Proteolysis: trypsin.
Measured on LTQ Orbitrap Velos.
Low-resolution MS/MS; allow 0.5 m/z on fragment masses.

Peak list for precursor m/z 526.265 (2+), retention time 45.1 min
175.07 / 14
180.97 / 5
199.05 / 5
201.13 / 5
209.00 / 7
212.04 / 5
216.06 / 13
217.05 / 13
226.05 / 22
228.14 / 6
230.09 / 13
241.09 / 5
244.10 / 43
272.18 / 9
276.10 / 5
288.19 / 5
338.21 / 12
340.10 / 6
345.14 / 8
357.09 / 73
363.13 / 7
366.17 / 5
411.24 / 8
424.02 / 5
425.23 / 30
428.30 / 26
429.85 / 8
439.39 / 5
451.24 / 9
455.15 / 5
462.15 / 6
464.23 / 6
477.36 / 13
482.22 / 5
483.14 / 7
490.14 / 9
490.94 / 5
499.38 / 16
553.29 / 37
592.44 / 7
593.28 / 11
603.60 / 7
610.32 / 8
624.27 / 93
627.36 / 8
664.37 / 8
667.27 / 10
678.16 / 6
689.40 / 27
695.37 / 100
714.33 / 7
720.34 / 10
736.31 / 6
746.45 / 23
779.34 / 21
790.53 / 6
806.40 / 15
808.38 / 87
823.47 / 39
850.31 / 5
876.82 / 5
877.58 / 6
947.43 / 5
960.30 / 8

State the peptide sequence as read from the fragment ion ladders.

The precursor's neutral mass is 1050.515 Da, given m/z 526.265 and charge 2+.

y ladder as read from the C-terminus, with water plus a proton (19.018) as the base:
y1 175.07: +156.05 = R
y2 338.21: +163.14 = Y
y3 425.23: +87.02 = S
y4 553.29: +128.06 = K/Q
y5 624.27: +70.98 = A
y6 695.37: +71.10 = A
y7 808.38: +113.01 = L/I
Interval from the last y ion to the full peptide (MH+): 243.14 = a gap that could be D + K/Q, or E + N, or G + W, or R + S

b series, read from the N-terminus, beginning at a proton (1.007):
b2 244.10: +243.09 = a gap that could be D + K/Q, or E + N, or G + W, or R + S
b3 357.09: +112.99 = L/I
b4 428.30: +71.21 = A
b5 499.38: +71.08 = A
b6 627.36: +127.98 = K/Q
b7 714.33: +86.97 = S
b8 877.58: +163.25 = Y
Delta mass, final b ion to full peptide (MH+ minus water): 155.93 = R

That gives [243.09 Da]LAA(K/Q)SYR; these steps do not settle the rest. Any L could be I.

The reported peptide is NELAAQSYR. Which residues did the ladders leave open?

- NE: calculated 243.086, observed 243.09
Its calculated mass is 1050.509 Da, and the precursor gives 1050.515.

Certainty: 99%
Labelled peaks: y1 (175.07), a2 (216.06), b2-H2O (226.05), b2 (244.10), y2 (338.21), b3-NH3 (340.10), b3 (357.09), b4-NH3 (411.24), y3 (425.23), b4 (428.30), b5-NH3 (482.22), b5 (499.38), y4 (553.29), b6-NH3 (610.32), y5 (624.27), b6 (627.36), y6 (695.37), b7 (714.33), y7-H2O (790.53), y7 (808.38), b8 (877.58)